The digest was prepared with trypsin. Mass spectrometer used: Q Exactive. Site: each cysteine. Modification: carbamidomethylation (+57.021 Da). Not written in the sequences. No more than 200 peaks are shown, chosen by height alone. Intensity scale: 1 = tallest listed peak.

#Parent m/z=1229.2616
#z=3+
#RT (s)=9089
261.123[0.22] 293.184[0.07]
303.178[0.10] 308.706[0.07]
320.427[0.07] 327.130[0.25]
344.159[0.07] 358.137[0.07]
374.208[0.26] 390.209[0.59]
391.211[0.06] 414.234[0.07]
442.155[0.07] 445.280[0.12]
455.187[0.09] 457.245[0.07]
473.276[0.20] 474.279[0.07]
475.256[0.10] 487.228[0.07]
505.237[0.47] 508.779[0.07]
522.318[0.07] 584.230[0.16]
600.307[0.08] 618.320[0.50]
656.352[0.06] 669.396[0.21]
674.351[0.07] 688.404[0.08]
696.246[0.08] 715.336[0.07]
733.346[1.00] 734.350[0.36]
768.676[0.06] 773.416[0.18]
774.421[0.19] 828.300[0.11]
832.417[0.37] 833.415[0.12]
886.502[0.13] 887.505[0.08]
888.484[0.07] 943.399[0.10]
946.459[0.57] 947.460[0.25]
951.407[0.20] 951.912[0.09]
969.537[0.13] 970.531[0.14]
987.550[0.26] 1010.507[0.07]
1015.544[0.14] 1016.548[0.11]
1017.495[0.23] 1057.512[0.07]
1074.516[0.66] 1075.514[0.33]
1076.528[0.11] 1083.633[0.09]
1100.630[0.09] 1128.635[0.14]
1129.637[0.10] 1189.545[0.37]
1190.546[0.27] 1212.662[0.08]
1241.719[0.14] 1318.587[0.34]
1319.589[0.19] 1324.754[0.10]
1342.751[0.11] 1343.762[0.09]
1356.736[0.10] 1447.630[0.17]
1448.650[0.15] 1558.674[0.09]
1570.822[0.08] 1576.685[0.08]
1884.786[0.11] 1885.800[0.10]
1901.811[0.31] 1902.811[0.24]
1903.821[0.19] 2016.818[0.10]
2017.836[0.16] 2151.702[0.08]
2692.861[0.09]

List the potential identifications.
TLPYLVSNVIELLDVDPNDQEEDGANVDLDSQR, 99%

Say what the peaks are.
{"303.18": "y2+", "390.21": "y3+", "505.24": "y4+", "618.32": "y5+", "733.35": "y6+", "832.42": "y7+", "946.46": "y8+", "1017.50": "y9+", "1074.52": "y10+", "1189.55": "y11+", "1318.59": "y12+", "1447.63": "y13+", "1901.81": "y17+", "951.41": "y17++", "475.26": "b4+", "888.48": "b8+", "987.55": "b9+", "1100.63": "b10+", "1342.75": "b12+", "487.23": "y4-H2O+", "600.31": "y5-H2O+", "715.34": "y6-H2O+", "1558.67": "y14-NH3+", "1884.79": "y17-NH3+", "457.25": "b4-H2O+", "669.40": "b6-H2O+", "969.54": "b9-H2O+", "970.53": "b9-NH3+", "1324.75": "b12-H2O+", "261.12": "internal PY", "327.13": "internal DPN", "358.14": "internal NDQ", "374.21": "internal LPY", "414.23": "internal LVSN", "442.16": "internal DPND", "455.19": "internal PNDQ", "473.28": "internal PYLV", "584.23": "internal PNDQE", "674.35": "internal PYLVSN", "391.21": "y3+ isotope", "474.28": "internal PYLV isotope", "734.35": "y6+ isotope", "833.42": "y7+ isotope", "947.46": "y8+ isotope", "951.91": "y17++ isotope", "1075.51": "y10+ isotope", "1190.55": "y11+ isotope", "1319.59": "y12+ isotope", "1343.76": "b12+ isotope", "1885.80": "y17-NH3+ isotope", "1902.81": "y17+ isotope", "1903.82": "y17+ 2nd isotope"}

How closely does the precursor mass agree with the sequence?
Using the theoretical m/z of 1229.2620, one obtains an error of -0.3 ppm.

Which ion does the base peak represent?
What appears at m/z 733.346 is y6+, namely the last 6 residues (DLDSQR), charge 1+.